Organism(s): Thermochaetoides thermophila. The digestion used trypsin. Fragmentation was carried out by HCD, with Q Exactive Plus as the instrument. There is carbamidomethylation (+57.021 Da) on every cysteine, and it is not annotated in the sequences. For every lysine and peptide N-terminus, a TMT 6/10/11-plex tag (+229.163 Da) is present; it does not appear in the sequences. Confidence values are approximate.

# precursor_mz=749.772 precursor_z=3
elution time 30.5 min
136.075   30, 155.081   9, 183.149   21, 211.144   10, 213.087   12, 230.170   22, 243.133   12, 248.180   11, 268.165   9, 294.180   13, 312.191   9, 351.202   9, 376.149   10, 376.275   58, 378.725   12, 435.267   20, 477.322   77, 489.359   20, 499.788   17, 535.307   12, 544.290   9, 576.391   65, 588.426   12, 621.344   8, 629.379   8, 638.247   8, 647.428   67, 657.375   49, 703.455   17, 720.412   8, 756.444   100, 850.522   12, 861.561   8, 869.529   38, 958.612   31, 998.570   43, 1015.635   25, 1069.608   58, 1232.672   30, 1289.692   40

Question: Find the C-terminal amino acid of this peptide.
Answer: Lysine, symbol K.

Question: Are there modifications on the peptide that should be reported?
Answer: Negative.

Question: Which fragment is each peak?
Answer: 376.28 y1; 477.32 y2; 576.39 y3; 647.43 y4; 861.56 y6; 958.61 y7; 1015.64 y8; 544.29 b3; 657.38 b4; 756.44 b5; 869.53 b6; 998.57 b7; 1069.61 b8; 1232.67 b9; 1289.69 b10; 629.38 a4; 155.08 int GP; 183.15 int PL-CO; 211.14 int PL; 243.13 int IE; 268.17 int GPL; 294.18 int PLT-H2O; 312.19 int PLT; 136.08 imm(Y); 230.17 cleaved tag

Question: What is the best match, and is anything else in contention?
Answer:
1) EQGIVIEAYGPLTAVTK (99%)

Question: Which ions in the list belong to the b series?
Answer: b3, b4, b5, b6, b7, b8, b9 and b10.

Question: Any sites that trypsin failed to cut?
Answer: None were missed.